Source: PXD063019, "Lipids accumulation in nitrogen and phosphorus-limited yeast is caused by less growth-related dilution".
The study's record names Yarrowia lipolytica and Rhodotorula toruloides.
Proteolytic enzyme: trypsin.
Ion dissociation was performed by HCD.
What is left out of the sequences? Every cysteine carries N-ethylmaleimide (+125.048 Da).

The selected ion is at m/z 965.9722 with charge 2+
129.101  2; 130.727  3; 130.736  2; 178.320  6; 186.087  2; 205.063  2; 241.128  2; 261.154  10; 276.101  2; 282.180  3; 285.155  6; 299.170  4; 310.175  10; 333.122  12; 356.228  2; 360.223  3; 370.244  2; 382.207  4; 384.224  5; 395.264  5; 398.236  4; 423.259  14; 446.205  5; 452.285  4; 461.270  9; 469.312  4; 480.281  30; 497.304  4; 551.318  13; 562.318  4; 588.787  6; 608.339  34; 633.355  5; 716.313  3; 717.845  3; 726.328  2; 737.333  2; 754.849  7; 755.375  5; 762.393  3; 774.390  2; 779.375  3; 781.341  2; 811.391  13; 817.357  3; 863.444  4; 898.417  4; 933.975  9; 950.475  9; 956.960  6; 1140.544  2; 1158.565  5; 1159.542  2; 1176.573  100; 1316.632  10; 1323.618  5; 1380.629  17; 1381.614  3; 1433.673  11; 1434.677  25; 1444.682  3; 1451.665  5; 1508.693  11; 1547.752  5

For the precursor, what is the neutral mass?
1929.930 Da, found by subtracting 1.00728 from the m/z and multiplying the difference by 2.

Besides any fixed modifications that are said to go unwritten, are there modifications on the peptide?
Yes, it carries cyclisation to pyroglutamate on the N-terminus and oxidation on M8.

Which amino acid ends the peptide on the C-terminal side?
The residue is lysine (K).

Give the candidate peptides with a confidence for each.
{"[-17.0265]-QVVLGAGM[+15.9949]PESTEATTVNK": "99%"}

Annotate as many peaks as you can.
129.101 → y1-H2O
186.087 → int(GAG)
205.063 → int(GM[+15.9949])
261.154 → y2
276.101 → int(AGM[+15.9949])
282.180 → a3
299.170 → int(LGAG)
310.175 → b3
333.122 → int(GAGM[+15.9949])
360.223 → y3
395.264 → a4
423.259 → b4
452.285 → a5
461.270 → y4
480.281 → b5
551.318 → b6
562.318 → y5
588.787 → y11++
608.339 → b7
633.355 → y6
754.849 → y15++
755.375 → b8
762.393 → y7
811.391 → y16++
863.444 → y8
933.975 → p-CH4SO++
950.475 → y9
956.960 → p-H2O++
1158.565 → y11-H2O
1159.542 → y11-NH3
1176.573 → y11
1316.632 → y13-CH4SO
1323.618 → y12
1380.629 → y13
1444.682 → y15-CH4SO
1451.665 → y14
1508.693 → y15

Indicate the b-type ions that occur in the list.
b3, b4, b5, b6, b7 and b8.

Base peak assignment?
m/z 1176.573 represents y11, namely the last 11 residues (PESTEATTVNK), charge 1+.